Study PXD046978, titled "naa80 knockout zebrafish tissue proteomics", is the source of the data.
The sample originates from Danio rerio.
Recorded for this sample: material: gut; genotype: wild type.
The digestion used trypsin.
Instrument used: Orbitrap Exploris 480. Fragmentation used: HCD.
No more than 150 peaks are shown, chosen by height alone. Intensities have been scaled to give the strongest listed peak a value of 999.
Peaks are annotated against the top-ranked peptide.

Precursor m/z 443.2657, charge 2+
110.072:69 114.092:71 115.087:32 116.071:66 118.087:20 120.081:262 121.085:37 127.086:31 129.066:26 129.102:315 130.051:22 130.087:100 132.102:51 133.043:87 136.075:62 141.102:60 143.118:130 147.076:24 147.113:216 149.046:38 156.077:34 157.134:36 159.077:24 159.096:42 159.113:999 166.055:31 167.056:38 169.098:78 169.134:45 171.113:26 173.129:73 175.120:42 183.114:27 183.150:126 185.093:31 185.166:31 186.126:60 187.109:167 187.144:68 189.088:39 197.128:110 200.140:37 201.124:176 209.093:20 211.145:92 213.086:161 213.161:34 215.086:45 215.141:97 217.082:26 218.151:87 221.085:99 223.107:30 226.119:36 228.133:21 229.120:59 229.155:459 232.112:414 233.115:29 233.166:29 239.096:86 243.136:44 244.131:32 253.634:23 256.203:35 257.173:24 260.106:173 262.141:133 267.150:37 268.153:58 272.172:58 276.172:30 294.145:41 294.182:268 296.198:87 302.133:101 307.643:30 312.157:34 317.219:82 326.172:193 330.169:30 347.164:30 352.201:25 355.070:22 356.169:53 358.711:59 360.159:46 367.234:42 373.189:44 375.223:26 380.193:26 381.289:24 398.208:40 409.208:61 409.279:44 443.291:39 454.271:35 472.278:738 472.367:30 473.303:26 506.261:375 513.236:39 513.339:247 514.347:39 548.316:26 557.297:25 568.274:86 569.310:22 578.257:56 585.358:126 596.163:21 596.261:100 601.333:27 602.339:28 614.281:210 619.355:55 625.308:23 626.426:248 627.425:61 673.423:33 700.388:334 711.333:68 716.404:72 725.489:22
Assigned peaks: y1 147.11, y2 218.15, y3 317.22, y5 513.34, y5^2 257.17, y6 626.43, y7 725.49, b2 260.11, b3 373.19, b5 569.31, y1-18 129.10, y1-17 130.09, y2-18 200.14, y2-17 201.12, a1 133.04, a2 232.11, a2+i 233.12, y5+i 514.35, y6+i 627.43
Best match: C[+57.0215]VLPVVAK (prob. 95%)
Modifications: carbamidomethylation on C1
Molecular formula: C40H72N10O10S
Bonds covered: 6 of 7
Protein match: Phospholipid-transporting ATPase (atp8b5b, A0A0G2LAJ5)
Residues: 1083-1090
Taxon: Danio rerio
Peptide ends: one end was not made by the enzyme
Order taken from the database: P4-V5